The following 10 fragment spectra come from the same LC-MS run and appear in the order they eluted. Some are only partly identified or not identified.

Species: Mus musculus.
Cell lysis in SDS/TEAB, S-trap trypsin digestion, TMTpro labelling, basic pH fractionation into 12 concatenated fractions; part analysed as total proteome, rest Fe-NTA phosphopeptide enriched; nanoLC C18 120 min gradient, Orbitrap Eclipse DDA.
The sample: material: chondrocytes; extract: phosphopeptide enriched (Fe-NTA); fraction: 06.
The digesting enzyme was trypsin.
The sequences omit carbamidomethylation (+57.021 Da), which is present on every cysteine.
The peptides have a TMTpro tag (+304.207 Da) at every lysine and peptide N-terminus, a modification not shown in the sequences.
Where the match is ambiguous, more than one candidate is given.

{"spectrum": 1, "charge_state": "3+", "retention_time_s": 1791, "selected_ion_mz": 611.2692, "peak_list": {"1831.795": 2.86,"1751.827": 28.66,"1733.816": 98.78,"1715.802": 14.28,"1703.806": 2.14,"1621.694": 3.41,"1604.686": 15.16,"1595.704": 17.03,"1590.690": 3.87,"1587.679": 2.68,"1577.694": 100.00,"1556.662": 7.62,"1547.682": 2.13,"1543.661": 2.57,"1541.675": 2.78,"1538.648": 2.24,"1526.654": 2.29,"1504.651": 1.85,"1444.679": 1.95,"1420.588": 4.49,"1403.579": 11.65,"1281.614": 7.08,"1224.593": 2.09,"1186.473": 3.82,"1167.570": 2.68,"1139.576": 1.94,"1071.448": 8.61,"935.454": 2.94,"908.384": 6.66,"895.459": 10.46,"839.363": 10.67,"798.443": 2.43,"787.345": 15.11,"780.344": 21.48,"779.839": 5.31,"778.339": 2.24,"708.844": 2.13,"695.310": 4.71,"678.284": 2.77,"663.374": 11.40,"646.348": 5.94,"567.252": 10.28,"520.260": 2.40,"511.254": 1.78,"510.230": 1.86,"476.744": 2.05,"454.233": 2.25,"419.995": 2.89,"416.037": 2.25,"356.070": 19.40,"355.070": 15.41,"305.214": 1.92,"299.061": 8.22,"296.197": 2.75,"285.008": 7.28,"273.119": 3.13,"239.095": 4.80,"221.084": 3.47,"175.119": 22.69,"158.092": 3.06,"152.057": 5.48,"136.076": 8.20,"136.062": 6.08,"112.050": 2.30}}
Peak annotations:
- y1, 175.119
- b3, 663.374
- y8, 839.363
- b5-H3PO4, 895.459
- y5, 567.252
- y10-H3PO4, 1071.448
- immonium Y, 136.076
- b10-H3PO4, 1281.614
- y9-H3PO4, 908.384
- b3-NH3, 646.348
- y6, 695.310
- y11-H3PO4, 1186.473
- y2-NH3, 273.119
- y1-NH3, 158.092
- precursor, 1831.795
- y6-NH3, 678.284
- b8-H3PO4, 1167.570
- b7-H3PO4^2, 520.260
- b9-H3PO4, 1224.593
- b6-H3PO4^2, 476.744
- b11-H3PO4, 1444.679
- tag ion, 305.214
- y4, 510.230
Candidates, best first: {"SRDYS[+79.9663]GSQGGYDR": "confident"}
Explained intensity: 23%

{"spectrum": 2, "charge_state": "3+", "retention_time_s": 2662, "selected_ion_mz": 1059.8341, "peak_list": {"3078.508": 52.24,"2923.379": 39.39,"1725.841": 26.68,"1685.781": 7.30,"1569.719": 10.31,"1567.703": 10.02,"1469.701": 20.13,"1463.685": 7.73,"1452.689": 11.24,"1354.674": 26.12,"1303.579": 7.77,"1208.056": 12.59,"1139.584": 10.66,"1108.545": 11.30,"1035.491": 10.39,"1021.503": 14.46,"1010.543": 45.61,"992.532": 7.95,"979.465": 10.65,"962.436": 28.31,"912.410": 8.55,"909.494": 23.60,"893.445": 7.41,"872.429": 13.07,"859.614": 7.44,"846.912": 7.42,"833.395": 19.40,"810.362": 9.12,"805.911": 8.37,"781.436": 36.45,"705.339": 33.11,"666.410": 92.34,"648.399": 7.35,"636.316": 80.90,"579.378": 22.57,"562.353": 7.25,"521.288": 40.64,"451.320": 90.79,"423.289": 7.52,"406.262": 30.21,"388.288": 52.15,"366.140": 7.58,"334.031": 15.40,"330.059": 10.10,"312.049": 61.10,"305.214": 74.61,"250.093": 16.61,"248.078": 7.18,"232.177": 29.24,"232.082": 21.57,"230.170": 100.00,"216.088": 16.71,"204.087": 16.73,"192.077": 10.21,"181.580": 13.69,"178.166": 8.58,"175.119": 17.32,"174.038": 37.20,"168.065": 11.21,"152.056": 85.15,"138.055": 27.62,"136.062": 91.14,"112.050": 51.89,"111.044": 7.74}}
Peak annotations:
- y3, 666.410
- y1, 451.320
- b3, 636.316
- tag ion, 305.214
- y6, 1010.543
- b2, 521.288
- y4, 781.436
- b4-H3PO4, 705.339
- b1, 406.262
- b6-H3PO4, 962.436
- b10-H3PO4, 1725.841
- y9, 1354.674
- y5, 909.494
- y2, 579.378
- y10, 1469.701
- b5-H3PO4, 833.395
- y7, 1139.584
- b13-H3PO4^2, 1035.491
- y11-NH3, 1567.703
- b10^2, 912.410
- b9-H3PO4^2, 805.911
- y6-H2O, 992.532
- y3-H2O, 648.399
- y12, 1685.781
- y2-NH3, 562.353
Candidates, best first: {"TDDS[+79.9663]QEKTDDSQETQDSQK": "confident"}
Explained intensity: 45%

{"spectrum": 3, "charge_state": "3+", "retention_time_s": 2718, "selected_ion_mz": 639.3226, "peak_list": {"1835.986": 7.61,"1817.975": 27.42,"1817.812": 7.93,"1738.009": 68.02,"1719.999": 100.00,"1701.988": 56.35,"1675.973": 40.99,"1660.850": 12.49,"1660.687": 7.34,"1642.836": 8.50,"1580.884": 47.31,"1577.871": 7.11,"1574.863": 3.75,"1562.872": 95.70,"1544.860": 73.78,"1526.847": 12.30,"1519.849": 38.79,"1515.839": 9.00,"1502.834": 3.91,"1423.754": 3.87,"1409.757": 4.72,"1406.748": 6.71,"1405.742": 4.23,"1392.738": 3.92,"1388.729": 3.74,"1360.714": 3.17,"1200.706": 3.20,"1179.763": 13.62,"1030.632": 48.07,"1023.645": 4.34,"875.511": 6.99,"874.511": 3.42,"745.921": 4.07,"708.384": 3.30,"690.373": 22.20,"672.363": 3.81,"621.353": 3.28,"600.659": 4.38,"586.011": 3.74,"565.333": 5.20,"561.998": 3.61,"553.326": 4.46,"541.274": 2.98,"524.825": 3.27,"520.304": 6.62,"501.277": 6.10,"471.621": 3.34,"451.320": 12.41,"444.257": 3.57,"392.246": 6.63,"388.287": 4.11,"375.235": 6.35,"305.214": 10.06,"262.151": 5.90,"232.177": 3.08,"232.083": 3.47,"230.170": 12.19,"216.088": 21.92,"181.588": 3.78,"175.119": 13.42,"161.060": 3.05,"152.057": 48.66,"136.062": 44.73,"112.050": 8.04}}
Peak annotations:
- y7-H3PO4, 1030.632
- b4-H3PO4, 690.373
- y1, 175.119
- tag ion, 305.214
- b1, 392.246
- b2, 520.304
- y3, 375.235
- y5-H3PO4, 501.277
- y2, 262.151
- y4-H3PO4, 444.257
- b3, 621.353
Candidates, best first: {"SQTS[+79.9663]PKGS[+79.9663]LSR": "fairly confident"}
Explained intensity: 13%

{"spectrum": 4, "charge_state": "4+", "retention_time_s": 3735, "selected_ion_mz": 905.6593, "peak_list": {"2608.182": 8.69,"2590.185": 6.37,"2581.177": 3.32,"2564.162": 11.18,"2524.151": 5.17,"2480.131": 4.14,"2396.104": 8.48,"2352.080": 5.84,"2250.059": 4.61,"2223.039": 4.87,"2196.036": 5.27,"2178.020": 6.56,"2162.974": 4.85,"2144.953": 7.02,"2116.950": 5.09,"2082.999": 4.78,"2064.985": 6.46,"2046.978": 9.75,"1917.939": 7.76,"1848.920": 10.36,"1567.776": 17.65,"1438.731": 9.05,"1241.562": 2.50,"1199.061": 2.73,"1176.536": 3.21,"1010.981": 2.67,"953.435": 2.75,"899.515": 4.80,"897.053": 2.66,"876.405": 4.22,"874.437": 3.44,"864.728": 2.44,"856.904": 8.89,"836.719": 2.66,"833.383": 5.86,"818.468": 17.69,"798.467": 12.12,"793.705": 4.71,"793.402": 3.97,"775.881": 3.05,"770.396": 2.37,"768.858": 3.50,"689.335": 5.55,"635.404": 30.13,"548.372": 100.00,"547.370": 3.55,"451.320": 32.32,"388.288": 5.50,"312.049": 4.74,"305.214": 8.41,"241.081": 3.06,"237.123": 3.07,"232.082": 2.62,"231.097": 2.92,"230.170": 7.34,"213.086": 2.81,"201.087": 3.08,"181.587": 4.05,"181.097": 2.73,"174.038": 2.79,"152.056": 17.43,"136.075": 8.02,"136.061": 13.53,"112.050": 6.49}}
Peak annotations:
- y2, 548.372
- y1, 451.320
- y3, 635.404
- b4, 818.468
- b10-H3PO4, 1567.776
- y4, 798.467
- b9-H3PO4, 1438.731
- tag ion, 305.214
- immonium Y, 136.075
- b10^2, 833.383
- b15-H3PO4, 2162.974
- y5, 899.515
- b9^2, 768.858
- AE internal, 201.087
- ET internal, 231.097
- ET-H2O internal, 213.086
Candidates, best first: {"IERDS[+79.9663]REHEEPTTS[+79.9663]EMAEETYSPK": "tentative", "IERDS[+79.9663]REHEEPT[+79.9663]TSEMAEETYSPK": "doubtful", "IERDS[+79.9663]REHEEPTT[+79.9663]SEMAEETYSPK": "doubtful"}
The site of the modification is ambiguous.

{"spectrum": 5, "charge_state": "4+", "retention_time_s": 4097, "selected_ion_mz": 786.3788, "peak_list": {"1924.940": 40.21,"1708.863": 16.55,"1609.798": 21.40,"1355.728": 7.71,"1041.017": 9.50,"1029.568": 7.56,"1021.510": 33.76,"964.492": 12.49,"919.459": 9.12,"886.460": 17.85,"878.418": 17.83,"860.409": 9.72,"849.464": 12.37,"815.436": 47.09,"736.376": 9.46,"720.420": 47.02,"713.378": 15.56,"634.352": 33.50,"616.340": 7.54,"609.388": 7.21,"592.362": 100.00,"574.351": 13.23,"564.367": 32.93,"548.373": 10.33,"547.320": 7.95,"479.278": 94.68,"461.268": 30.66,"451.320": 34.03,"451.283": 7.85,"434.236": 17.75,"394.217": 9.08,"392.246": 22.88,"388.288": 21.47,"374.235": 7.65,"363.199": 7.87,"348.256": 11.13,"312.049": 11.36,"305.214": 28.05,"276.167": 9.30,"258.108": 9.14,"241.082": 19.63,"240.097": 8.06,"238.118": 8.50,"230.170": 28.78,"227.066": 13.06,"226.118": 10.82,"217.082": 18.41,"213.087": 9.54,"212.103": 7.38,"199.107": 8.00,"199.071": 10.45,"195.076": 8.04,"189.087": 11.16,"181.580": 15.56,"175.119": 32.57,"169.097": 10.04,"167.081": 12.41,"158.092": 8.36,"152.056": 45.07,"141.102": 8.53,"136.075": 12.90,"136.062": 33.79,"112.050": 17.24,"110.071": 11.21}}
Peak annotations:
- b3, 592.362
- b2, 479.278
- b4, 720.420
- y15-H3PO4, 1924.940
- b7, 1021.510
- y6, 634.352
- a3, 564.367
- y1, 175.119
- b2-H2O, 461.268
- tag ion, 305.214
- b1, 392.246
- y12-H3PO4, 1609.798
- SE internal, 217.082
- y8, 878.418
- y4, 434.236
- y13-H3PO4, 1708.863
- y10^2, 713.378
- b3-H2O, 574.351
- b6, 964.492
- b5, 849.464
- ST internal, 189.087
- SE-H2O internal, 199.071
- y8-H2O, 860.409
- y17-H3PO4^2, 1041.017
- y2, 276.167
- QE internal, 258.108
- y14-H3PO4^2, 919.459
- y1-NH3, 158.092
- QE-H2O internal, 240.097
- y5, 547.320
- y3, 363.199
- a2, 451.283
- y6-H2O, 616.340
Candidates, best first: {"SSIQEDGVSEVS[+79.9663]DKDEDSLASTR": "confident"}
Explained intensity: 61%

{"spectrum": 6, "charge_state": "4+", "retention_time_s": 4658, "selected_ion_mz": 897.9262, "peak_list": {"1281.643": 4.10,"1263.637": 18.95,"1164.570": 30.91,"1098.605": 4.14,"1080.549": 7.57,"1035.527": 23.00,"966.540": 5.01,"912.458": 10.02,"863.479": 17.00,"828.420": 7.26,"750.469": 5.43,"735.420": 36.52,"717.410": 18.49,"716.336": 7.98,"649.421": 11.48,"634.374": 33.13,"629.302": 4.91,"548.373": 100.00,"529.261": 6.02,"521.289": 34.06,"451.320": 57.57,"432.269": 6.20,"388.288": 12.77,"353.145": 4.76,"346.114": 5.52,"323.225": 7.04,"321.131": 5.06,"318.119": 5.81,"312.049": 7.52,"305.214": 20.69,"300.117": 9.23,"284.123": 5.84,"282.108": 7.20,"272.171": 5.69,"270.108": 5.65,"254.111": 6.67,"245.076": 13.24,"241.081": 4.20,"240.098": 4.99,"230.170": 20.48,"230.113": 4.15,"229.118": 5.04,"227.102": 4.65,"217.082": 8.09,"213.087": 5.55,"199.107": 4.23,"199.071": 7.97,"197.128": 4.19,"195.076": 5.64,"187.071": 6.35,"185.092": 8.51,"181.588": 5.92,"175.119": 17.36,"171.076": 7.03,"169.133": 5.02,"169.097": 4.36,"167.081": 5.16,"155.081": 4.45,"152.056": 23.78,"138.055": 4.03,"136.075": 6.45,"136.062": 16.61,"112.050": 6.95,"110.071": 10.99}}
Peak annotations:
- y2, 548.373
- y1, 451.320
- b4, 735.420
- b2, 521.289
- b3, 634.374
- b8, 1164.570
- b7, 1035.527
- tag ion, 305.214
- b9, 1263.637
- b4-H2O, 717.410
- b5, 863.479
- DE internal, 245.076
- y3, 649.421
- DT internal, 217.082
- DT-H2O internal, 199.071
- GE internal, 187.071
- y4, 750.469
- DL internal, 229.118
- y6, 966.540
- TP internal, 199.107
- TQ internal, 230.113
Candidates, best first: {"TDLTQGDEVIDTTS[+79.9663]EAGETSSTSETTPK": "doubtful", "TDLTQGDEVIDTTSEAGETS[+79.9663]STSETTPK": "doubtful", "TDLTQGDEVIDTTSEAGETSS[+79.9663]TSETTPK": "doubtful", "TDLTQGDEVIDT[+79.9663]TSEAGETSSTSETTPK": "doubtful"}
The site of the modification is ambiguous.

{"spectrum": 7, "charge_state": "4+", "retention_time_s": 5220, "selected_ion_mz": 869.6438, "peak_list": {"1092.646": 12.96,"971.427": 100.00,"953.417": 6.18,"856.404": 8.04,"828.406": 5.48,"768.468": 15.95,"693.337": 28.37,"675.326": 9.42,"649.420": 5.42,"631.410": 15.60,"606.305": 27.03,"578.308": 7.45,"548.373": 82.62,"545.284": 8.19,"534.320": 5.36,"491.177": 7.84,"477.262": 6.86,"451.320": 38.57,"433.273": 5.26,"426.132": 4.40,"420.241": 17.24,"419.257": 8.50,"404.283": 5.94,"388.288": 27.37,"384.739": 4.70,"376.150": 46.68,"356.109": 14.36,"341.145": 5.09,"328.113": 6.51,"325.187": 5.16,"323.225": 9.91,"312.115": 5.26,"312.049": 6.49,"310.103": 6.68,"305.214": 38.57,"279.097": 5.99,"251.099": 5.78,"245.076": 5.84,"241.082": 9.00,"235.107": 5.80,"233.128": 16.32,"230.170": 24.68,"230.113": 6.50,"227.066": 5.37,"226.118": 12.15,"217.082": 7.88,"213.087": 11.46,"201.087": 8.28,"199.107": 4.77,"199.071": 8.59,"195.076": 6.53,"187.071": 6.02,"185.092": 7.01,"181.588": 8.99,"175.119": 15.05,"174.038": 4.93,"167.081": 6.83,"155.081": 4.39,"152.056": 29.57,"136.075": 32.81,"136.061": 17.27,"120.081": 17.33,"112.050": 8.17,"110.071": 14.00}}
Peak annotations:
- b6, 971.427
- y2, 548.373
- YDP internal, 376.150
- tag ion, 305.214
- y1, 451.320
- immonium Y, 136.075
- b4, 693.337
- b3, 606.305
- immonium F, 120.081
- b1, 420.241
- y4-H3PO4, 768.468
- y3-H3PO4, 631.410
- immonium H, 110.071
- y7-H3PO4, 1092.646
- PQ internal, 226.118
- DP internal, 213.087
- b4-H2O, 675.326
- ES-H2O internal, 199.071
- EA internal, 201.087
- b5, 856.404
- ES internal, 217.082
- DPYD internal, 491.177
- a3, 578.308
- DP-CO internal, 185.092
- b2, 477.262
- TQ internal, 230.113
- b6-H2O, 953.417
- GE internal, 187.071
- YD internal, 279.097
- FS internal, 235.107
- a5, 828.406
- PQV internal, 325.187
- y4-H3PO4^2, 384.739
Candidates, best first: {"DGESYDPYDFSEAETQM[+15.9949]PQVHT[+79.9663]PK": "fairly confident"}
Explained intensity: 68%

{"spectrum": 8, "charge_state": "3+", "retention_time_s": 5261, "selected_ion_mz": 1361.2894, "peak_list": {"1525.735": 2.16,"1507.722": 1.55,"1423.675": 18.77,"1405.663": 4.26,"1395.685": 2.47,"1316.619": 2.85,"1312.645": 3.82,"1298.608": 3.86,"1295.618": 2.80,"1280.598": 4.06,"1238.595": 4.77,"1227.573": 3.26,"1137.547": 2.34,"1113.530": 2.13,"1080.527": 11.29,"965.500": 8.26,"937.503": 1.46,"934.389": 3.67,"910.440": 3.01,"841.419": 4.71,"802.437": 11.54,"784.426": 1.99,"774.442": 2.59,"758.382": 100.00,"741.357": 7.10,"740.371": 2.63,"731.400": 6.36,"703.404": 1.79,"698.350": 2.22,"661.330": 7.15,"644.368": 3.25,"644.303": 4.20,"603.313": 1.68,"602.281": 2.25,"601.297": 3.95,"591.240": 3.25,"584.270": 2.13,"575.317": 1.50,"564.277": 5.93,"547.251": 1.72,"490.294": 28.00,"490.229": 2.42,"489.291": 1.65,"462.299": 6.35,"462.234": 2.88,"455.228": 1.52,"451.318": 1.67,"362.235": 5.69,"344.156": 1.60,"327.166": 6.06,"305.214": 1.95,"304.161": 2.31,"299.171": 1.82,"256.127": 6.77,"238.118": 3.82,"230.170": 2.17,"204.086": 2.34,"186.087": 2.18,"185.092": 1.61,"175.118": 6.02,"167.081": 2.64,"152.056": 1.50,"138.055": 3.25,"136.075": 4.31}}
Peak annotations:
- y6, 758.382
- b2, 490.294
- b12, 1423.675
- b6, 802.437
- b8, 1080.527
- b7, 965.500
- y5, 661.330
- y6-NH3, 741.357
- PSA internal, 256.127
- b5, 731.400
- a2, 462.299
- PSAA internal, 327.166
- y1, 175.118
- y4, 564.277
- b1, 362.235
- b10, 1238.595
- y7-H3PO4, 841.419
- immonium Y, 136.075
- b12-H2O, 1405.663
- y5-NH3, 644.303
- y12-H3PO4, 1298.608
- PSA-H2O internal, 238.118
- y11-H3PO4, 1227.573
- b4, 644.368
- PGSAYD internal, 591.240
- b11, 1295.618
- PS-H2O internal, 167.081
- y6-H2O, 740.371
- a6, 774.442
- a12, 1395.685
- PSAAY internal, 490.229
- b9, 1137.547
- y2, 304.161
- GQ internal, 186.087
- y15-H3PO4, 1525.735
- PPPYE internal, 584.270
- y10-H3PO4, 1113.530
- b6-H2O, 784.426
- tag ion, 305.214
- GAVA internal, 299.171
- a5, 703.404
- y4-NH3, 547.251
- PSAAYL internal, 603.313
- PS internal, 185.092
- GTGQ internal, 344.156
- PPPY internal, 455.228
- a7, 937.503
Candidates, best first: {"GQPGSAYDGTGQPSAAYLSMSQGAVANANST[+79.9663]PPPYER": "fairly confident", "GQPGSAYDGTGQPSAAYLSMSQGAVANANS[+79.9663]TPPPYER": "doubtful"}
The site of the modification is ambiguous.
Explained intensity: 88%

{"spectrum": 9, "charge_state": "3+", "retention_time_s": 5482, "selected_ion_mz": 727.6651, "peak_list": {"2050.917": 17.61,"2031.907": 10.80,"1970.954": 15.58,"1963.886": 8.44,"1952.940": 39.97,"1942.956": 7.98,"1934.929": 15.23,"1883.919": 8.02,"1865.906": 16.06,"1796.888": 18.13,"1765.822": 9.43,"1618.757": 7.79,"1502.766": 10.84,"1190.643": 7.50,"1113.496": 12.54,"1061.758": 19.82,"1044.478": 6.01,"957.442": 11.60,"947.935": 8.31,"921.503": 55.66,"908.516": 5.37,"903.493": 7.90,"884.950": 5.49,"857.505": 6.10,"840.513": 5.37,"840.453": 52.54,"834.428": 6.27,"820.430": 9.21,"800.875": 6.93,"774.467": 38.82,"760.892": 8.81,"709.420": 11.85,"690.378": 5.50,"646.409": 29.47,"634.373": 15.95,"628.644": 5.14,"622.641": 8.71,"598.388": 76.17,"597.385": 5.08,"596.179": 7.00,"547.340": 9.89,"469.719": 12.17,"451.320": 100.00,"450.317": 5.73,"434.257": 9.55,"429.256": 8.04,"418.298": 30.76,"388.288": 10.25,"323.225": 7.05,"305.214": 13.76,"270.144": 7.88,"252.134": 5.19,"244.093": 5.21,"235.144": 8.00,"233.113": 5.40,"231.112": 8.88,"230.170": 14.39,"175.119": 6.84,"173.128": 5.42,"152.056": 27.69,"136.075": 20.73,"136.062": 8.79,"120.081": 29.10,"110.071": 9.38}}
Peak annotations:
- b5, 921.503
- b4, 774.467
- b1, 418.298
- b3, 646.409
- immonium Y, 136.075
- tag ion, 305.214
- b5-H2O, 903.493
- b8, 1190.643
- b5-CH4SO, 857.505
- y2, 233.113
Candidates, best first: {"ILDQM[+15.9949]PATPSS[+79.9663]PM[+15.9949]YVD": "leaning", "ILDQM[+15.9949]PATPS[+79.9663]SPM[+15.9949]YVD": "doubtful", "ILDQM[+15.9949]PATPSSPM[+15.9949]Y[+79.9663]VD": "doubtful"}
The site of the modification is ambiguous.

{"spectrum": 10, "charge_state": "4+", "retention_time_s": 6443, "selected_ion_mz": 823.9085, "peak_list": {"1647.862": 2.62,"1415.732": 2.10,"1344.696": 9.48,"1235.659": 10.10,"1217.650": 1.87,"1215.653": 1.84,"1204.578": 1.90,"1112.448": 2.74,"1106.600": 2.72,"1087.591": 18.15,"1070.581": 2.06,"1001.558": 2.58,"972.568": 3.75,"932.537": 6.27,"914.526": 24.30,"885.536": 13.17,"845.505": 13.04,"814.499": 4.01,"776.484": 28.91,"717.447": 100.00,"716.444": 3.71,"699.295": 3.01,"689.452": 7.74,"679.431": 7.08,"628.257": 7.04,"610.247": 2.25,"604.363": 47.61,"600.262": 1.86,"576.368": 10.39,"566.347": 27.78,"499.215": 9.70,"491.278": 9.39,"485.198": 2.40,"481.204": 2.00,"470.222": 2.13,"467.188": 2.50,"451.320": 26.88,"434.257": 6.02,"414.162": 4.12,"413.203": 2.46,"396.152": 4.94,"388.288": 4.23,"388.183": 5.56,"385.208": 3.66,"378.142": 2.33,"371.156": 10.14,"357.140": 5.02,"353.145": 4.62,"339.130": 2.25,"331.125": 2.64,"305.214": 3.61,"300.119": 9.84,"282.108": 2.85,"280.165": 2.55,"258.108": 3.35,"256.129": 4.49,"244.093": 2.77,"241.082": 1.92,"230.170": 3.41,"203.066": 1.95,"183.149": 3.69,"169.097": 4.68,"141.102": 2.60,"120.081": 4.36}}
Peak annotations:
- b4, 717.447
- b3, 604.363
- y4, 776.484
- y2, 566.347
- y1, 451.320
- b8, 1087.591
- b6, 885.536
- y5-H3PO4, 845.505
- a3, 576.368
- PASD internal, 371.156
- PSD internal, 300.119
- PASDQ internal, 499.215
- b10, 1344.696
- b2, 491.278
- a4, 689.452
- y3, 679.431
- PASDQE internal, 628.257
- y6-H3PO4, 932.537
- b1, 434.257
- GPSD internal, 357.140
- PA internal, 169.097
- PAS internal, 256.129
- immonium F, 120.081
- b5, 814.499
- b7, 972.568
- tag ion, 305.214
- QE internal, 258.108
- PSD-H2O internal, 282.108
- DQ internal, 244.093
- y8-H3PO4, 1106.600
- SDQ internal, 331.125
- PA-CO internal, 141.102
- PSDI internal, 413.203
- S[+79.9663]PL internal, 378.142
- b11, 1415.732
- SD internal, 203.066
- y8, 1204.578
- b9, 1215.653
Candidates, best first: {"EGLLPASDQEAGGPSDIFSSSS[+79.9663]PLDK": "fairly confident"}
Explained intensity: 80%